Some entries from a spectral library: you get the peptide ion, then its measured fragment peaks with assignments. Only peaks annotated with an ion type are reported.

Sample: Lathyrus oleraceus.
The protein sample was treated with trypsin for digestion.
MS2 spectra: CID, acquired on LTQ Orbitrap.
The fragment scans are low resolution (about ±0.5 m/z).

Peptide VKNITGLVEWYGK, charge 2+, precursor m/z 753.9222
553.27;46% (y4)
704.65;37% (y12++)
726.53;25% (b7)
744.70;48% (precursor-H2O++)
781.32;38% (y6)
782.47;20% (y6 M+1)
951.46;87% (y8)
952.48;43% (y8 M+1)
954.51;21% (b9)
1052.48;100% (y9)
1053.51;55% (y9 M+1)
1165.53;35% (y10)
1166.54;20% (y10 M+1)
1279.53;88% (y11)
1280.59;56% (y11 M+1)
Confidence in the match: confident

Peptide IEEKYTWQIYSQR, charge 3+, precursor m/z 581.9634
243.06;15% (b2)
390.20;28% (y3)
397.86;8% (y6++)
475.81;13% (b7++)
530.95;18% (b8-H2O++)
539.80;26% (b8++)
553.27;96% (y4)
554.27;19% (y4 M+1)
596.60;10% (b9++)
666.36;54% (y5)
667.37;15% (y5 M+1)
687.11;13% (y10++)
751.57;100% (y11++)
764.37;10% (b6)
794.42;14% (y6)
816.08;26% (y12++)
950.42;16% (b7)
1078.41;9% (b8)
Confidence in the match: confident